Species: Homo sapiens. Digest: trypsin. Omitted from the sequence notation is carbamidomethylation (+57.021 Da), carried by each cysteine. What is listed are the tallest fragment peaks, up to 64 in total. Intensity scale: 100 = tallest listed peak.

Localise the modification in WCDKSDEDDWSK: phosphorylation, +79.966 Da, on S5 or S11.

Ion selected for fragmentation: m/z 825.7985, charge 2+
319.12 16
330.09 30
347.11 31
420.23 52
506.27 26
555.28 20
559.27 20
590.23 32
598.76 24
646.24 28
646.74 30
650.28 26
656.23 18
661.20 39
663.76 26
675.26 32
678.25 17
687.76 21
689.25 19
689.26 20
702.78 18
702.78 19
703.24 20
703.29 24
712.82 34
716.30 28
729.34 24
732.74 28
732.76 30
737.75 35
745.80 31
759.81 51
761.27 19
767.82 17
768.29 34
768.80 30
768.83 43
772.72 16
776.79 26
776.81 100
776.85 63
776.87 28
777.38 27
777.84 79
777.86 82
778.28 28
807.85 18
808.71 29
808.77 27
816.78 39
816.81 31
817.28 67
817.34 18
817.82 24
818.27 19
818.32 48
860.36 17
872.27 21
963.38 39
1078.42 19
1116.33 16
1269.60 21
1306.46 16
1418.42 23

Assigned site S5: WCDKS(+79.97)DEDDWSK. Supporting ion data: y3+ at 420.23, y5+ at 650.28 and b6+ at 872.27. Fit: S5, not S11.

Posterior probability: 99%
Interpreted peaks: {"776.81": "prec-H3PO4++", "817.28": "prec-NH3++", "420.23": "y3+", "816.78": "prec-H2O++", "963.38": "y8-H3PO4+", "590.23": "b4+", "347.11": "b2+", "732.74": "y11++", "650.28": "y5+", "872.27": "b6+", "319.12": "a2+", "1116.33": "b8+"}